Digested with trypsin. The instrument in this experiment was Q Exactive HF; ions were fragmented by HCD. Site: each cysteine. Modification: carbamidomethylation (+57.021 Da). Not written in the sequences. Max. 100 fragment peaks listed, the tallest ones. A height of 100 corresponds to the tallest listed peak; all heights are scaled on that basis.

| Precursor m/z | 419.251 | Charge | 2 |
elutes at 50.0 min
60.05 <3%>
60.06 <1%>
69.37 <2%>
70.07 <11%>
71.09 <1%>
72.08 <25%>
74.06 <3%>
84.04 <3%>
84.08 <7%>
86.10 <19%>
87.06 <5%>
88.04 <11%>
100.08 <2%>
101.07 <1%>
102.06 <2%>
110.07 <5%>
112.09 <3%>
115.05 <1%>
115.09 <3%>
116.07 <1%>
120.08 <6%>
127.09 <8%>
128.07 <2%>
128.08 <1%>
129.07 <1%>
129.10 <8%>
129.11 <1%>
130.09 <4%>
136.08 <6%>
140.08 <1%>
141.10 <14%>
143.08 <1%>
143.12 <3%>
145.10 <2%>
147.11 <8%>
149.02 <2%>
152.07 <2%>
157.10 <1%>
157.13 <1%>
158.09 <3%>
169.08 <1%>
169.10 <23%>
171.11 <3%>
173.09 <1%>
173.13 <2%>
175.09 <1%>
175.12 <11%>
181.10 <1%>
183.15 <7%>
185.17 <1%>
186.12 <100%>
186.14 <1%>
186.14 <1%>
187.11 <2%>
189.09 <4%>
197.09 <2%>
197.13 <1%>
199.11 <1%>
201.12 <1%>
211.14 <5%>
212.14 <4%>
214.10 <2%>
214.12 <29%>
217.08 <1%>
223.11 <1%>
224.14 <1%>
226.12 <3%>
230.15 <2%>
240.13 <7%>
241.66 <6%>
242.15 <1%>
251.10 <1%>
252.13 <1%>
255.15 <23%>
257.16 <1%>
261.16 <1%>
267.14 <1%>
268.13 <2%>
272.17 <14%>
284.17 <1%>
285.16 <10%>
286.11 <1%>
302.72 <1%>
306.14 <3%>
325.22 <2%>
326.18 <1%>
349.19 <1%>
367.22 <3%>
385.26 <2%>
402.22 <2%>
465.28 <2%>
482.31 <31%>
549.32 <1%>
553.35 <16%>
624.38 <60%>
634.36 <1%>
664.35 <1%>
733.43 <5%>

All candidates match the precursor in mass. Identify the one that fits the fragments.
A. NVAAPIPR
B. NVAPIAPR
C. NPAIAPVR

Result: A, NVAAPIPR. Match counts for b and y ions: 9 for A, 6 for B and 1 for C.

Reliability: very high, 99%
Labelled peaks: a2 = 186.12, y6 = 624.38, y4 = 482.31, b2 = 214.12, imm V = 72.08, y2-NH3 = 255.15, int. AP = 169.10, imm L/I = 86.10, y5 = 553.35, int. AP-CO = 141.10, y2 = 272.17, imm P = 70.07, y1 = 175.12, b3 = 285.16, int. AAP = 240.13, int. PI-CO = 183.15, y4²⁺ = 241.66, int. PI = 211.14, a1 = 87.06, imm R-NH3 = 112.09, int. VA = 171.11, y1-NH3 = 158.09, int. VA-CO = 143.12, int. AA-CO = 115.09, b3-NH3 = 268.13, y3 = 385.26, b2-NH3 = 197.09, y4-NH3 = 465.28, b3-H2O = 267.14, imm R = 129.11, int. AA = 143.08, a3 = 257.16